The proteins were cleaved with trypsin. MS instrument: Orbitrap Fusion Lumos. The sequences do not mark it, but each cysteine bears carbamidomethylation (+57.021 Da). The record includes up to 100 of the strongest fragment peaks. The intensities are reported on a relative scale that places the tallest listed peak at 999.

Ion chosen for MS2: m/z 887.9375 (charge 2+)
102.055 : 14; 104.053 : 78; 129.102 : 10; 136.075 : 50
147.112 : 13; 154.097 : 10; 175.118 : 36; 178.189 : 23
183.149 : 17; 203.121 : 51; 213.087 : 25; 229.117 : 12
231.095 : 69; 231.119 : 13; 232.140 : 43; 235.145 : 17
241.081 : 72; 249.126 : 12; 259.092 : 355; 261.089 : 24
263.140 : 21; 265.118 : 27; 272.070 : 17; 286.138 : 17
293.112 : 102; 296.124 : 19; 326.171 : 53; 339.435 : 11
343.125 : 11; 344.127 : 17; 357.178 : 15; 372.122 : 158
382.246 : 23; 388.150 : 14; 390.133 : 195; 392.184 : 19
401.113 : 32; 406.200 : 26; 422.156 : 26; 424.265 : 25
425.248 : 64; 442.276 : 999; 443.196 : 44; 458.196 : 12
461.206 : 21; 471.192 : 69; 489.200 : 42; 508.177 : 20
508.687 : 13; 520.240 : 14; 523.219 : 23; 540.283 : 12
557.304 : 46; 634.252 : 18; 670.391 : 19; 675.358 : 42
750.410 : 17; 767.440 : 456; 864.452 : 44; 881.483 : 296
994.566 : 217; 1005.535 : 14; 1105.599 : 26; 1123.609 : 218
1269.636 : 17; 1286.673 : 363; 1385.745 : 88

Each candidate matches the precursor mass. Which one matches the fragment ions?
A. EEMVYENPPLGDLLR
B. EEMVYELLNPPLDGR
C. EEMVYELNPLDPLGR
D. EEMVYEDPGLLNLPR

C fits best. How many b and y ions does each candidate match? 8 for A, 11 for B, 14 for C and 8 for D.

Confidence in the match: 0.99
Annotation:
ion	m/z
a1	102.055
immonium M	104.053
immonium Y	136.075
y1	175.118
internal DP	213.087
internal LD	229.117
a2	231.095
y2	232.140
internal VY-CO	235.145
b2-H2O	241.081
b2	259.092
internal EM	261.089
internal VY	263.140
internal YE-CO	265.118
internal YE	293.112
internal PLD	326.171
internal ELN	357.178
b3-H2O	372.122
b3	390.133
internal VYE	392.184
internal YEL	406.200
y4-H2O	424.265
y4-NH3	425.248
y4	442.276
a4	461.206
b4-H2O	471.192
b4	489.200
internal YELN	520.240
internal EMVY	523.219
y5	557.304
b5-H2O	634.252
y6	670.391
y7-NH3	750.410
y7	767.440
y8-NH3	864.452
y8	881.483
y9	994.566
y10-H2O	1105.599
y10	1123.609
y11-NH3	1269.636
y11	1286.673
y12	1385.745